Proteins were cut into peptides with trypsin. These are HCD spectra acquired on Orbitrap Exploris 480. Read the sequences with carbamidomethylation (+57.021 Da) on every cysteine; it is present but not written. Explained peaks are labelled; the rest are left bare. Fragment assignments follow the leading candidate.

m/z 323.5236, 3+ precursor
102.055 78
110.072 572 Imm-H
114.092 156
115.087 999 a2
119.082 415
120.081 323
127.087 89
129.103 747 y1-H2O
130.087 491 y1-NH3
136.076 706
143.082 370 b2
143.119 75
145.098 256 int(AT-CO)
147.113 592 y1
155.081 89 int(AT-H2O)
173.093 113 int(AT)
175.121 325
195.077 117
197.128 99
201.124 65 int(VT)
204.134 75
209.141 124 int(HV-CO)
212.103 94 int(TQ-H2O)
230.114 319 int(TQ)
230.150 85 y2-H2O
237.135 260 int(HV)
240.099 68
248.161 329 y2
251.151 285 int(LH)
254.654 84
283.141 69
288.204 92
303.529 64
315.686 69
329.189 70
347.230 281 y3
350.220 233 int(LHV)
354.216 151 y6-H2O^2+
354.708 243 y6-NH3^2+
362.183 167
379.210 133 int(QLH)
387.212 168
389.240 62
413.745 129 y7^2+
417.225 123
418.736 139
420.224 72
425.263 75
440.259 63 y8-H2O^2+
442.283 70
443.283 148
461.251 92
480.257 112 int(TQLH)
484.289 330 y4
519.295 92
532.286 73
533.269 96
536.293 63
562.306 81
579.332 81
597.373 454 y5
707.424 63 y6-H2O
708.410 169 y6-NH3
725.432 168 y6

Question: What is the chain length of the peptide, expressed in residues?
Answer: It has 9 residues.

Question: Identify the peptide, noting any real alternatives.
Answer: AATQLHVTK
Est. probability: 99%

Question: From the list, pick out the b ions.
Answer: b2.

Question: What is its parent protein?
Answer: Coronin (A0A8R2HNR1), residues 466 to 474 (shared; other genes: 2).